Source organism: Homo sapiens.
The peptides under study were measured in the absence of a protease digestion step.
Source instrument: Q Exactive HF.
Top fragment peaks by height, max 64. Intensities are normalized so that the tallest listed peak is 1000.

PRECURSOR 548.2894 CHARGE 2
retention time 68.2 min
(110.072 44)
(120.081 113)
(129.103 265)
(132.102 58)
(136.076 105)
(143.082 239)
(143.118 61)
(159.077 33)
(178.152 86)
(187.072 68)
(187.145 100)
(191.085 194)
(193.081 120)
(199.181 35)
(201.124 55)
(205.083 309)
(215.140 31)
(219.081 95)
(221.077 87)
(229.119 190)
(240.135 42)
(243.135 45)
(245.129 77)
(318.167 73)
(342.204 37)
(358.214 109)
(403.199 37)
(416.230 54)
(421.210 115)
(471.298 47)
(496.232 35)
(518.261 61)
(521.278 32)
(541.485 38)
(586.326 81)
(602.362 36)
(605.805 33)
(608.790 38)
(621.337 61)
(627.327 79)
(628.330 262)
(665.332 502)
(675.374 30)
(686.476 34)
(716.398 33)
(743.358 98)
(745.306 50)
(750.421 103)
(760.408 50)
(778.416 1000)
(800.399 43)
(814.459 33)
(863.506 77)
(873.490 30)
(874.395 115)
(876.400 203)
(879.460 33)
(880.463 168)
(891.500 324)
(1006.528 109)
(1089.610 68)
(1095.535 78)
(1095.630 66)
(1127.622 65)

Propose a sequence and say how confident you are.
1) KEYPFILDA (99%)

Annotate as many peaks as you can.
120.081 = imm(F), 136.076 = imm(Y), 187.072 = y2-H2O, 201.124 = internal LD-CO, 205.083 = y2, 229.119 = internal LD, 240.135 = b2-H2O, 245.129 = internal PF, 318.167 = y3, 342.204 = internal ILD, 358.214 = internal PFI, 403.199 = b3-H2O, 421.210 = b3, 471.298 = internal PFIL, 518.261 = b4, 521.278 = internal YPFI, 586.326 = internal PFILD, 665.332 = b5, 675.374 = y6, 750.421 = a6, 760.408 = b6-H2O, 778.416 = b6, 863.506 = a7, 873.490 = b7-H2O, 891.500 = b7, 1006.528 = b8

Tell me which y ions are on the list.
y2, y3 and y6.

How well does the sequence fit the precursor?
m/z calculated: 548.2897. Resulting error: -0.5 ppm.

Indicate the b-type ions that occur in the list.
b3, b4, b5, b6, b7 and b8.